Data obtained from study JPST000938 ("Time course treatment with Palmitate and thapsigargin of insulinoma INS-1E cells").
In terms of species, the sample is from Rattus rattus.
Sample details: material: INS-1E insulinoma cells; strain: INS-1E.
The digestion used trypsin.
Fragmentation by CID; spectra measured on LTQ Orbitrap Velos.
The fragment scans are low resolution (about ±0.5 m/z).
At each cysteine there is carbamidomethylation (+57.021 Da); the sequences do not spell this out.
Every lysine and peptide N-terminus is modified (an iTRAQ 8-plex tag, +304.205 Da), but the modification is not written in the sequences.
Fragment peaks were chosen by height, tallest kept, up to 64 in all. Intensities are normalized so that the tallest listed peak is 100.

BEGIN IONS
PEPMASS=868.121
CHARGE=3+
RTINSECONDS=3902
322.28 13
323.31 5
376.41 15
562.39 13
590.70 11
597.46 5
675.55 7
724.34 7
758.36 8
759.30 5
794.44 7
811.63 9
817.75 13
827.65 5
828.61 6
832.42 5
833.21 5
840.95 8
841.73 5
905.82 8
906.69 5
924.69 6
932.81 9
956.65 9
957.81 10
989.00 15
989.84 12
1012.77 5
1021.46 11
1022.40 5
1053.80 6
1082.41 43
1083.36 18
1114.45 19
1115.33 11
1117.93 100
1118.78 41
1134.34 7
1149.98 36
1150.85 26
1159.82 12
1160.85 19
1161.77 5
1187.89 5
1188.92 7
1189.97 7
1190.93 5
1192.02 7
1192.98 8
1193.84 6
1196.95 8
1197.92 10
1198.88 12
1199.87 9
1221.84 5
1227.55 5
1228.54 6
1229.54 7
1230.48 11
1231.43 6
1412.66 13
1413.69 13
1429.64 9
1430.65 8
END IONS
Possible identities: no reliable match
Precursor neutral mass: 2601.341 Da